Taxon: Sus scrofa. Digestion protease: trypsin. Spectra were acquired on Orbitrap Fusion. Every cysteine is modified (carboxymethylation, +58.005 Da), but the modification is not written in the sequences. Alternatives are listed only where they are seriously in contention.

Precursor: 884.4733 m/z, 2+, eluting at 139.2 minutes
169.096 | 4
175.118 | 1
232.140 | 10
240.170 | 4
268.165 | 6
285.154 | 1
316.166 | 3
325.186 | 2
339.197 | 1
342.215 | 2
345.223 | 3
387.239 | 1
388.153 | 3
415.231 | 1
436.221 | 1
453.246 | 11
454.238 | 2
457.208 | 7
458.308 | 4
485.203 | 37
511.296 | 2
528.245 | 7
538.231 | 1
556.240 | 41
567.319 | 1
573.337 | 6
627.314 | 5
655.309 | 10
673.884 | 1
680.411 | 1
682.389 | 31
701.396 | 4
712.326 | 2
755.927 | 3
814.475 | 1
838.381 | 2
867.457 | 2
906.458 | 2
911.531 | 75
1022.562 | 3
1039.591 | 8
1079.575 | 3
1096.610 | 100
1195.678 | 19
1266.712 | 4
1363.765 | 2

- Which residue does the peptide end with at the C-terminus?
  That is arginine (R).

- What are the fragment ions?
  175.118  y1 +R
232.140  y2 +G
345.223  y3 +L
458.308  y4 +L
573.337  y5 +D
701.396  y6 +Q
814.475  y7 +L
911.531  y8 +P
1039.591  y9 +Q
1096.610  y10 +G
1195.678  y11 +V
1266.712  y12 +A
1363.765  y13 +P
682.389  y13++
755.927  y14++ +F
1022.562  y9-NH3
511.296  y9-H2O++
1079.575  y10-NH3
673.884  y13-NH3++
388.153  b3-NH3
485.203  b4-NH3
556.240  b5-NH3
655.309  b6-NH3
712.326  b7-NH3
169.096  int PA
268.165  int PAV
285.154  int VGQ
316.166  int FPA
325.186  int PAVG
415.231  int FPAV
453.246  int PAVGQ

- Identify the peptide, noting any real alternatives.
  QEFPAVGQPLQDLLGR (secure)

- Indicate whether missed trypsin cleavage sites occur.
  Missed cleavages: none.

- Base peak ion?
  m/z 1096.610 is labelled y10, which refers to the last 10 residues (GQPLQDLLGR), charge 1+.

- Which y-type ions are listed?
  y1, y2, y3, y4, y5, y6, y7, y8, y9, y10, y11, y12, y13 and y14.